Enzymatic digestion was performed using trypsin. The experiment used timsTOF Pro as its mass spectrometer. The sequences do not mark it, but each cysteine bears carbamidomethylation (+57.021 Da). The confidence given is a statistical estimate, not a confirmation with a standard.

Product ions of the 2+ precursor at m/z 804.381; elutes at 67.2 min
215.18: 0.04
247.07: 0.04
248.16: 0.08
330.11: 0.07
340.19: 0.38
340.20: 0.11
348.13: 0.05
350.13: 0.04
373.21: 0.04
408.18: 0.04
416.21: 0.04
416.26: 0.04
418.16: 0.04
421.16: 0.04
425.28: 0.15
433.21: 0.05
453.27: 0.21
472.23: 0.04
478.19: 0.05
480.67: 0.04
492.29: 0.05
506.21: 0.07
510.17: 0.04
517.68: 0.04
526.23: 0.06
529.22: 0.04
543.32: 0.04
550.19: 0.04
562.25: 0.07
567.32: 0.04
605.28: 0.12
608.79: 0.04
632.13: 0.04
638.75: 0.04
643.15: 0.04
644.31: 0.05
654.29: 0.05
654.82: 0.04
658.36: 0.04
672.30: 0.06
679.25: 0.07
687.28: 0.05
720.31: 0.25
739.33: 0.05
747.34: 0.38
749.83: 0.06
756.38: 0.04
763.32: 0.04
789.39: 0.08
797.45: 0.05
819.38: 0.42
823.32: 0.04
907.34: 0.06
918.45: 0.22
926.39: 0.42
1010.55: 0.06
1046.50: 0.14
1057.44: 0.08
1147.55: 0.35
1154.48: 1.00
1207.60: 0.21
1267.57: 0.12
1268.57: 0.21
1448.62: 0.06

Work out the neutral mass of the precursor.
1606.747 Da, i.e. (m/z − 1.00728) × 2.

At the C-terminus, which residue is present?
Arginine, R.

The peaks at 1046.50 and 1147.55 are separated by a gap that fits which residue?
The separation is 101.05, consistent with threonine (T) at residue mass 101.05.

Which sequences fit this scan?
DMTITQVVDVGNCR
Estimated confidence: very strong

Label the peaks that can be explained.
  247.07 b2
  330.11 b3-H2O
  506.21 y4
  562.25 b5
  605.28 y5
  672.30 b6-H2O
  720.31 y6
  789.39 b7
  819.38 y7
  918.45 y8
  1046.50 y9
  1147.55 y10